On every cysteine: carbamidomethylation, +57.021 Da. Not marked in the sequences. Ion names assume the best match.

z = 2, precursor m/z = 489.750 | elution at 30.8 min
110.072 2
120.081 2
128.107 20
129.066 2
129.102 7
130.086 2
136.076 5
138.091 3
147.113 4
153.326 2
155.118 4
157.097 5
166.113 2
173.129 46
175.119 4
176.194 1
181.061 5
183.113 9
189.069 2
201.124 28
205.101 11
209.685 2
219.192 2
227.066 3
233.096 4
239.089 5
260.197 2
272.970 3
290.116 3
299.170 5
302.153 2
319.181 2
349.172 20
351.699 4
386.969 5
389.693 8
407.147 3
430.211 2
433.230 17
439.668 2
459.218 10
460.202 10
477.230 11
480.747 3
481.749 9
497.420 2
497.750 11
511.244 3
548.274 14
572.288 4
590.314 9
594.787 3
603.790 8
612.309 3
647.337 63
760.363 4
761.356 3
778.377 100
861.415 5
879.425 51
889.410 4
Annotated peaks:
y1 +K 147.113
y3 +SN(deam) 349.172
y4 +Q 477.230
y5 +L 590.314
y6 +G 647.337
y7 +M 778.377
y7++ 389.693
y8 +T 879.425
b2 +VT 201.124
y1-H2O 129.102
y1-NH3 130.086
y4-H2O 459.218
y4-NH3 460.202
y7-H2O 760.363
y7-NH3 761.356
y8-H2O 861.415
b2-H2O 183.113
a2 173.129
precursor-H2O++ 480.747
MG internal 189.069
TM-CO internal 205.101
TM internal 233.096
TMG internal 290.116
GLQ internal 299.170
MGL internal 302.153
MGLQ internal 430.211
Rank 1: VTMGLQSN(deam)K
Probability: 0.99
Alternatives: none in contention
Calculated monoisotopic mass: 977.4852 Da | Backbone bonds with an ion: 7 of 8 | Source protein: SLAM family member 7 (SLAMF7, Q9NQ25) | Location: 133-141 | Protein's organism: Homo sapiens | Precursor neutral mass: 977.485 Da

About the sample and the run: Organism: Homo sapiens. Proteolysis was carried out with trypsin. Fragmentation = HCD.